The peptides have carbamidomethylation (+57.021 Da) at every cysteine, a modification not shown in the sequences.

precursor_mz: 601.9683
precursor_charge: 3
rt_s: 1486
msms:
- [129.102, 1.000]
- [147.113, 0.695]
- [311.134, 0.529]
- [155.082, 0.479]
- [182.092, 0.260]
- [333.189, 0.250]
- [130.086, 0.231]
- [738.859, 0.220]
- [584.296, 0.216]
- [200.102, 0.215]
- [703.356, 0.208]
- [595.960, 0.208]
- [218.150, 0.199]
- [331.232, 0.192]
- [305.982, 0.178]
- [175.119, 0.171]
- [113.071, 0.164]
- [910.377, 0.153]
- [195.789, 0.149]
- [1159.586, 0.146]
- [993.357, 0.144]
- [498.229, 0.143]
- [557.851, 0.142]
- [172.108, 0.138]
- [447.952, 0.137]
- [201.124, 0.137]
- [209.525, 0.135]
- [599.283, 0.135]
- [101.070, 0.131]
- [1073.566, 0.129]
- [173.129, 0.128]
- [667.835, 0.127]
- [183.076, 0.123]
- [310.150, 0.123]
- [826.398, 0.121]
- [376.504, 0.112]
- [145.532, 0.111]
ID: QAQAADKMKEQEDLAK
Posterior probability: 90%
PTMs: none | Molecular formula: C74H126N22O28S | Precursor mass error: -0.1 ppm | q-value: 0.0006 | Protein: ADP-ribosylation factor GTPase-activating protein 3 (ARFGAP3, Q9NP61) | Location: 248-263 | Species: Homo sapiens | Order taken from the database: Q1-A2, D6-E10, Q11-D13
Fragment ions: a1 (101.07) | y1-H2O (129.10) | y1-NH3 (130.09) | y1 (147.11) | a2 (172.11) | b2-H2O (182.09) | b2-NH3 (183.08) | b2 (200.10) | y2-NH3 (201.12) | y2 (218.15) | b3-H2O (310.15) | b3-NH3 (311.13) | y3 (331.23) | precursor-H2O^3 (595.96) | y11^2 (667.84) | y6 (703.36) | y13^2 (738.86) | b8-H2O (826.40)

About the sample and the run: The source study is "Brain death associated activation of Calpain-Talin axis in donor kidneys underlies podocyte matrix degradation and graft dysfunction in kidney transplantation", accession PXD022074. Sample from Homo sapiens. Proteins were subjected to digestion with trypsin. Instrument used: Q Exactive HF.